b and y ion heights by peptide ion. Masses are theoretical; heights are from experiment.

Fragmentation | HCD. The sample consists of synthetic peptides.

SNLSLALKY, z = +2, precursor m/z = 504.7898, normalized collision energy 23
• 182.081=100 <y1>
• 202.082=77 <b2>
• 310.176=28 <y2>
• 315.166=27 <b3>
• 402.198=7 <b4>
• 404.252=6 <y7^2>
• 414.253=8 <b8^2>
• 423.260=10 <y3>
• 494.297=29 <y4>
• 515.282=4 <b5>
• 586.320=8 <b6>
• 607.381=33 <y5>
• 694.413=80 <y6>
• 699.404=16 <b7>
• 807.497=50 <y7>
• 827.499=52 <b8>
• 921.540=3 <y8>

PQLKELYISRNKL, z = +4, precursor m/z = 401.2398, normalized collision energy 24
• 132.102=29 <y1>
• 226.119=57 <b2>
• 260.197=14 <y2>
• 298.674=29 <b5^2>
• 309.190=14 <y5^2>
• 339.203=43 <b3>
• 355.216=29 <b6^2>
• 365.732=29 <y6^2>
• 447.264=100 <y7^2>
• 459.614=29 <y11^3>
• 490.952=43 <b12^3>
• 502.300=29 <y12^3>
• 503.806=43 <y8^2>
• 568.327=29 <y9^2>
• 617.373=43 <y5>
• 632.375=29 <y10^2>
• 730.457=14 <y6>

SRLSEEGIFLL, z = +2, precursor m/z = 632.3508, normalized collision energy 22
• 132.102=6 <y1>
• 245.186=37 <y2>
• 392.254=15 <y3>
• 436.727=14 <b8^2>
• 444.257=1 <b4>
• 510.261=76 <b9^2>
• 566.803=58 <b10^2>
• 573.299=3 <b5>
• 691.403=1 <y6>
• 702.342=5 <b6>
• 759.363=4 <b7>
• 872.447=63 <b8>
• 1019.516=100 <b9>
• 1132.600=14 <b10>

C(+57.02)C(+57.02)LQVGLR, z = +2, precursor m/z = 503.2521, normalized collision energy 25
• 175.119=12 <y1>
• 288.203=5 <y2>
• 321.069=58 <b2>
• 345.224=62 <y3>
• 423.237=7 <y7^2>
• 434.153=29 <b3>
• 444.293=50 <y4>
• 562.211=19 <b4>
• 572.352=70 <y5>
• 661.280=12 <b5>
• 685.436=100 <y6>
• 718.301=2 <b6>
• 831.385=3 <b7>
• 845.466=16 <y7>

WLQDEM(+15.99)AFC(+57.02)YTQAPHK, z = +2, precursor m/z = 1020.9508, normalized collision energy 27
• 284.172=10 <y2>
• 300.171=27 <b2>
• 381.224=100 <y3>
• 428.229=16 <b3>
• 452.262=48 <y4>
• 543.256=9 <b4>
• 580.320=10 <y5>
• 681.368=38 <y6>
• 844.431=26 <y7>
• 871.369=46 <y14^2>
• 1004.462=67 <y8>
• 1151.530=62 <y9>
• 1222.567=62 <y10>
• 1369.603=40 <y11>
• 1613.672=40 <y13>
• 1660.677=11 <b13>
• 1741.731=10 <y14>

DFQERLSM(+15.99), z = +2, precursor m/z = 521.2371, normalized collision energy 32
• 166.053=96 <y1>
• 253.085=84 <y2>
• 338.656=2 <b5^2>
• 366.169=4 <y3>
• 438.714=3 <b7^2>
• 676.305=100 <b5>
• 789.389=47 <b6>
• 876.421=25 <b7>

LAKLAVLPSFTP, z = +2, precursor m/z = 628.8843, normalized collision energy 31
• 116.071=100 <y1>
• 185.128=6 <b2>
• 217.118=40 <y2>
• 313.223=6 <b3>
• 403.779=3 <b8^2>
• 426.307=14 <b4>
• 447.295=3 <b9^2>
• 497.345=13 <b5>
• 548.271=14 <y5>
• 571.353=4 <b11^2>
• 596.413=36 <b6>
• 661.356=9 <y6>
• 709.497=62 <b7>
• 806.550=2 <b8>
• 893.582=12 <b9>
• 1040.650=16 <b10>
• 1141.698=18 <b11>

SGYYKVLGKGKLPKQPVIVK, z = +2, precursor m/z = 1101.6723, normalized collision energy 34
• 147.113=11 <y1>
• 246.181=18 <y2>
• 308.124=100 <b3>
• 359.265=21 <y3>
• 471.187=34 <b4>
• 555.386=65 <y5>
• 599.282=15 <b5>
• 698.351=93 <b6>
• 811.435=42 <b7>
• 868.456=13 <b8>
• 908.593=61 <y8>
• 922.543=18 <b17^2>
• 979.085=27 <b18^2>
• 996.551=16 <b9>
• 1021.677=17 <y9>
• 1028.620=21 <b19^2>
• 1181.668=13 <b11>
• 1206.793=34 <y11>
• 1294.752=36 <b12>
• 1334.888=8 <y12>
• 1391.910=33 <y13>
• 1504.994=29 <y14>
• 1647.958=13 <b15>

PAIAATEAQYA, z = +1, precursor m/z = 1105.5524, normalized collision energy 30
• 169.097=50 <b2>
• 282.181=75 <b3>
• 353.218=100 <b4>
• 424.255=75 <b5>
• 452.214=13 <y4>
• 525.303=36 <b6>
• 654.346=61 <b7>
• 725.383=58 <b8>
• 853.441=48 <b9>
• 1016.505=22 <b10>

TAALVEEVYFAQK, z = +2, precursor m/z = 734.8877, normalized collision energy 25
• 147.113=6 <y1>
• 173.092=28 <b2>
• 244.129=71 <b3>
• 275.171=6 <y2>
• 346.208=15 <y3>
• 357.213=44 <b4>
• 456.282=21 <b5>
• 493.277=21 <y4>
• 556.785=4 <y9^2>
• 585.324=5 <b6>
• 613.327=3 <y10^2>
• 648.845=2 <y11^2>
• 656.340=26 <y5>
• 714.367=6 <b7>
• 755.409=18 <y6>
• 813.435=5 <b8>
• 884.451=29 <y7>
• 976.499=3 <b9>
• 1013.494=100 <y8>
• 1112.562=75 <y9>
• 1123.567=2 <b10>
• 1194.604=1 <b11>
• 1225.646=20 <y10>
• 1296.683=16 <y11>